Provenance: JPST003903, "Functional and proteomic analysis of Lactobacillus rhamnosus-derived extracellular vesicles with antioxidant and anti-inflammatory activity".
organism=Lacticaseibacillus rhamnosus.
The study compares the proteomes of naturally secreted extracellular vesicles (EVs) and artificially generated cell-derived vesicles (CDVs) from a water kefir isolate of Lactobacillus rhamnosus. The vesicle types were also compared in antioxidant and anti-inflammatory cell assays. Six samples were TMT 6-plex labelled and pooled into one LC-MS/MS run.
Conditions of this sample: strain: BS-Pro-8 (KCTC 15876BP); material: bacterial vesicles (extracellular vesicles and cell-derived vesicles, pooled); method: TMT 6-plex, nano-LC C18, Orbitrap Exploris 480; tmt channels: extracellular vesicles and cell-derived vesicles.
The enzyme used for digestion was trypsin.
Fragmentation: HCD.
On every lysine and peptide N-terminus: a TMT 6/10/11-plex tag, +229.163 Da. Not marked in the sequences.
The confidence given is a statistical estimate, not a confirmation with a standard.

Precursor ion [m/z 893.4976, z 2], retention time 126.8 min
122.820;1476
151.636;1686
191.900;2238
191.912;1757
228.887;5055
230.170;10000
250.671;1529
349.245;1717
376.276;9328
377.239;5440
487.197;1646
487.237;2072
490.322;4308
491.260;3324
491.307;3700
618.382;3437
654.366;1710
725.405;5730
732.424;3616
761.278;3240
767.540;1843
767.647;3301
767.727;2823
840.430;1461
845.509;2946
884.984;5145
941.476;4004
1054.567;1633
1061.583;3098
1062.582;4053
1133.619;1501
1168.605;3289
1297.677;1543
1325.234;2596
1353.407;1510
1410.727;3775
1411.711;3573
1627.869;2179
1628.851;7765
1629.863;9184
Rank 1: FLQNITDAYDK - 0.99
Monoisotopic mass: 1784.9714 Da
Mass error: +5.1 ppm
Matched intensity: 53%
Bond coverage: 10 of 10
Observed mass: 1784.981 Da
Fragment annotation: 230.170 (cleaved tag), 349.245 (a1), 376.276 (y1), 377.239 (b1), 490.322 (b2), 491.307 (y2), 618.382 (b3), 654.366 (y3), 725.405 (y4), 732.424 (b4), 840.430 (y5), 845.509 (b5), 884.984 (prec-NH3(2+)), 941.476 (y6), 1054.567 (y7), 1061.583 (b7), 1062.582 (b7 isotope), 1168.605 (y8)